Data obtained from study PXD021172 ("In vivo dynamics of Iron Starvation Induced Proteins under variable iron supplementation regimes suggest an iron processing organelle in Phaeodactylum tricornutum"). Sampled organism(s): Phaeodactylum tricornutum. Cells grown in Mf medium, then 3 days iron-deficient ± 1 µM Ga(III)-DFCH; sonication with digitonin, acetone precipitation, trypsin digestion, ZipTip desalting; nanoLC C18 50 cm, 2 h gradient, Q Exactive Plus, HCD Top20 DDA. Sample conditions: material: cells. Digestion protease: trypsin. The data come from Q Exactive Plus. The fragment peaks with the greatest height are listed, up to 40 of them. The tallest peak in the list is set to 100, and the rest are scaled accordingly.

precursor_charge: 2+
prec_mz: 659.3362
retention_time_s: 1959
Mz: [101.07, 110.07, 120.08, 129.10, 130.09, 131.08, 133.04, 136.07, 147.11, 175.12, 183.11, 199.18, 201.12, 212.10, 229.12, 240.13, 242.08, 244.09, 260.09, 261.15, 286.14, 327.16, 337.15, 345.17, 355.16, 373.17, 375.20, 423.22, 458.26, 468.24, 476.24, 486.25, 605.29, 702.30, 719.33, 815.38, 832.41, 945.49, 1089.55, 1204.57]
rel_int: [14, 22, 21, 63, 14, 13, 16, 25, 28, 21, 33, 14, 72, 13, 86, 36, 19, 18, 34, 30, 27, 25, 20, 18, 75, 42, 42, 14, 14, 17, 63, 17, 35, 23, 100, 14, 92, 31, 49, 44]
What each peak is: y6 at 719.33, y7 at 832.41, b2 at 229.12, b4-H2O at 355.16, a2 at 201.12, y4 at 476.24, y1-H2O at 129.10, y10 at 1089.55, y11 at 1204.57, y3 at 375.20, b4 at 373.17, y5 at 605.29, internal DGS at 260.09, y8 at 945.49, y2 at 261.15, y1 at 147.11, b3 at 286.14, y6-NH3 at 702.30, internal DGS-H2O at 242.08, internal NE at 244.09, a4 at 345.17, b5 at 486.25, b5-H2O at 468.24, y7-NH3 at 815.38, y1-NH3 at 130.09
Proposed sequence: IDGSLLNETNNK
Confidence in the match: 0.99
Modifications: none | Molecular formula: C54H92N16O22 | Theoretical neutral mass: 1316.6572 Da | Precursor mass error: +0.5 ppm | Matched intensity: 78% | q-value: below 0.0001 | Protein: Aminopeptidase (PHATRDRAFT_29758, B7G824) | Residues: 48-59 | Protein's organism: Phaeodactylum tricornutum | Neutral mass: 1316.658 Da